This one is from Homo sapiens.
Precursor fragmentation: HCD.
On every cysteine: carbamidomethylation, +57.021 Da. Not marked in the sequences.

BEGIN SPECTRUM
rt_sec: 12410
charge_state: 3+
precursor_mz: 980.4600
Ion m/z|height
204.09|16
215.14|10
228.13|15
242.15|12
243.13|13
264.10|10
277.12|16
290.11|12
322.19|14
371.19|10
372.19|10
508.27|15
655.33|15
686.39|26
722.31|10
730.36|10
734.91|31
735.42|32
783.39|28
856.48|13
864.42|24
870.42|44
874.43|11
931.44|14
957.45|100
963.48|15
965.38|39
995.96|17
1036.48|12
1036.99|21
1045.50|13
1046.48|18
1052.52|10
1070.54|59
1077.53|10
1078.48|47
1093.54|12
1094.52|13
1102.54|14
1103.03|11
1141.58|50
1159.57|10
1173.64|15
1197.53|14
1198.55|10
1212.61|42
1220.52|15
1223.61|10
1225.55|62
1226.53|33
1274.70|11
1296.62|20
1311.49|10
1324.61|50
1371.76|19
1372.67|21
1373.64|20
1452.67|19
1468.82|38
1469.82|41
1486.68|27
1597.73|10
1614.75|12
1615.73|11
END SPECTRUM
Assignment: STFDRDQDLFVQNCAALSSGAFWFR isolated at M+1 - high
Calculated mass: 2937.3504 Da
Share of listed intensity explained: 52%
Bonds covered: 15 of 24
Protein: Microfibril-associated glycoprotein 4 (MFAP4, P55083)
Location: 186-210
Observed mass: 2938.358 Da (M+1 peak)
Fragment assignments: {"228.13": "internal-VQ", "322.19": "y2", "508.27": "y3", "655.33": "y4", "722.31": "b6", "783.39": "y6", "870.42": "y7", "957.45": "y8", "965.38": "b8", "1036.48": "y18-NH3++", "1036.99": "y18-NH3++ iso1", "1052.52": "y9-H2O", "1070.54": "y9", "1078.48": "b9", "1141.58": "y10", "1212.61": "y11", "1225.55": "b10", "1296.62": "a11", "1324.61": "b11", "1452.67": "b12", "1486.68": "y13", "1597.73": "y14-NH3", "1614.75": "y14"}